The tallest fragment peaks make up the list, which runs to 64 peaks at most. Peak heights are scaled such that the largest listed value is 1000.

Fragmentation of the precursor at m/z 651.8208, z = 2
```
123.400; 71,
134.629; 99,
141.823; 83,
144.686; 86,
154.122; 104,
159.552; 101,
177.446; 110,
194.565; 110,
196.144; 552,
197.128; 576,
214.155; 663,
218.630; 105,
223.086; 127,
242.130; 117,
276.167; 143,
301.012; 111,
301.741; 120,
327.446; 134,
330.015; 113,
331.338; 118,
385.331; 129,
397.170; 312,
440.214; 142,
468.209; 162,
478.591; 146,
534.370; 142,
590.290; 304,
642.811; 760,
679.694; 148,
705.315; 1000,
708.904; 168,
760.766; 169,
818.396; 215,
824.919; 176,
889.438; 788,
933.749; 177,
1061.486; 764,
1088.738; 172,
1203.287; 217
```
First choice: QIGDAIDQGETR (prob. 99%)
Modified residues: none; Molecular formula: C52H87N17O22; Calculated mass: 1301.6212 Da; Explained intensity: 53%; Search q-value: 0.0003; Protein's organism: Candidatus Thiodictyon; Neutral mass: 1301.627 Da; Stretches of unproven order: Q1-I2, G3-D4, Q8-E10, T11-R12
Marked peaks: 214.155 = a2 | 276.167 = y2 | 397.170 = b4-17 | 468.209 = b5-17 | 590.290 = y5 | 642.811 = precursor-18^2+ | 705.315 = y6 | 818.396 = y7 | 889.438 = y8 | 1061.486 = y10

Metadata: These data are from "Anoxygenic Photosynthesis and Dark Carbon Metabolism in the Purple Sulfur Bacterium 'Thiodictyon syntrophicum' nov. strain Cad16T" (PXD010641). Species of origin: Candidatus Thiodictyon syntrophicum str. Cad16. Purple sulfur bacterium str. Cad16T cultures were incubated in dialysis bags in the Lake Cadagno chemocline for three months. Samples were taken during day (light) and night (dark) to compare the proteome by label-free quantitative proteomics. The sample: strain: Cad16T; genome: GCA_002813775.1; material: cells from in situ dialysis bag culture; medium: autotrophic Pfennig's medium II; setting: Lake Cadagno chemocline, in situ. The peptides result from digestion with trypsin. The mass spectrometer used was Q Exactive, with HCD as the fragmentation method.